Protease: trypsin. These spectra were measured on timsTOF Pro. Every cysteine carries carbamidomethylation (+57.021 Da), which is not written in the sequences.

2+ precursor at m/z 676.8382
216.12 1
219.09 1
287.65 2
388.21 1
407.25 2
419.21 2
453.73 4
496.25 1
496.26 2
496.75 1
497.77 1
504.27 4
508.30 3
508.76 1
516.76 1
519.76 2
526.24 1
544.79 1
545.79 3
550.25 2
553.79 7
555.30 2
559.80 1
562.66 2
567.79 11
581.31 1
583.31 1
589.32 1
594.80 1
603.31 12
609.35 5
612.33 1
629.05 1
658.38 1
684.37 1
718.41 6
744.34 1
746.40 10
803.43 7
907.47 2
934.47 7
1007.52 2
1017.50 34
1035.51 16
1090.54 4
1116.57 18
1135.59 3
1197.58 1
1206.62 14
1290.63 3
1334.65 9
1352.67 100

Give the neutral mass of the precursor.
First m/z − 1.00728, then × 2: 1351.662 Da.

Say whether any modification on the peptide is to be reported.
No reportable modification.

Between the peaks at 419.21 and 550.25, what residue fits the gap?
The interval measures 131.04 and matches methionine (M), residue mass 131.04.

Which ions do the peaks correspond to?
219.09  y2
407.25  b3
419.21  y4
508.30  b4
550.25  y5
567.79  b10++
594.80  b11-NH3++
603.31  b11++
609.35  b5
718.41  a6
744.34  y7
746.40  b6
803.43  b7
934.47  b8
1007.52  a9
1017.50  b9-H2O
1035.51  b9
1116.57  b10-H2O
1352.67  prec

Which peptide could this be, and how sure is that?
RHLTTHGMTVAE
Assignment confidence: 99%
Also possible: -

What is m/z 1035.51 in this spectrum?
At m/z 1035.51: b9, corresponding to the first 9 residues (RHLTTHGMT), charge 1+.

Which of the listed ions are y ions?
y2, y4, y5 and y7.

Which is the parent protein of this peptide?
ROS/MUCR transcriptional regulator MucR1 (mucR1, A0A0H3C569), residues 85 to 96.